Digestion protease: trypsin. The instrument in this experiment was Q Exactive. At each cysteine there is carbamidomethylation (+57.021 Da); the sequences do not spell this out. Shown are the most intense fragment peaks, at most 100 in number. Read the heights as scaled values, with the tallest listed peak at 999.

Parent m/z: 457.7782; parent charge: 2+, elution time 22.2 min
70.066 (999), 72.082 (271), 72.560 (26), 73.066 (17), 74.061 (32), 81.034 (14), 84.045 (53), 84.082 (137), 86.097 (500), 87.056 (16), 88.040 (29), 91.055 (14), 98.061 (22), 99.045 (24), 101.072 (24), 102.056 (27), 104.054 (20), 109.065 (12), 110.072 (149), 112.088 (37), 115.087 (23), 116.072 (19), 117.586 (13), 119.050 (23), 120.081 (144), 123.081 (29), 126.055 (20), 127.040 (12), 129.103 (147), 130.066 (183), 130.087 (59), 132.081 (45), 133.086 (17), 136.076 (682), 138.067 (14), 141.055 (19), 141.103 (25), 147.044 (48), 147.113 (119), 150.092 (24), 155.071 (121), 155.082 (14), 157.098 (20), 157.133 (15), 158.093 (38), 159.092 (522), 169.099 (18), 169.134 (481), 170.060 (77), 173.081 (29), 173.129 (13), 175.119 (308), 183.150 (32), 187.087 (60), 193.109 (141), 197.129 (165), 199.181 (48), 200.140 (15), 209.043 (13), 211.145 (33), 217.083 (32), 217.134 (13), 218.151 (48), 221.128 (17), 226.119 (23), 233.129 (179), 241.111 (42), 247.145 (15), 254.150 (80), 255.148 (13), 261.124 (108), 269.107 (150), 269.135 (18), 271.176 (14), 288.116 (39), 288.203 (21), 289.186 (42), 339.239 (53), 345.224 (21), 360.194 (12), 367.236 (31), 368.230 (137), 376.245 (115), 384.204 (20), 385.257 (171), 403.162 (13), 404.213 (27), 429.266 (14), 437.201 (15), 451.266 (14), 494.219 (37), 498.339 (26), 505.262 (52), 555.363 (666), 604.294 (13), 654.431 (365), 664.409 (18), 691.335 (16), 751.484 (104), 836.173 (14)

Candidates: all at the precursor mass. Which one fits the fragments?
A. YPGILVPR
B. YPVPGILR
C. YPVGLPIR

It is C, YPVGLPIR.

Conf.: firm, 99%
Annotation: [(70.066, "imm. P"), (136.076, "imm. Y"), (555.363, "y5+"), (86.097, "imm. L/I"), (169.134, "int(PV-CO)"), (654.431, "y6+"), (175.119, "y1+"), (72.082, "imm. V"), (233.129, "a2+"), (385.257, "y3+"), (197.129, "int(PV)"), (129.103, "int(VG-CO)"), (368.230, "y3-NH3+"), (376.245, "y7++"), (261.124, "b2+"), (751.484, "y7+"), (254.150, "int(PVG)"), (158.093, "y1-NH3+"), (112.088, "imm. R-NH3"), (211.145, "int(LP)"), (183.150, "int(LP-CO)"), (367.236, "int(PVGL)"), (498.339, "y4+"), (288.203, "y2+"), (157.098, "int(VG)"), (271.176, "y2-NH3+"), (360.194, "b3+")]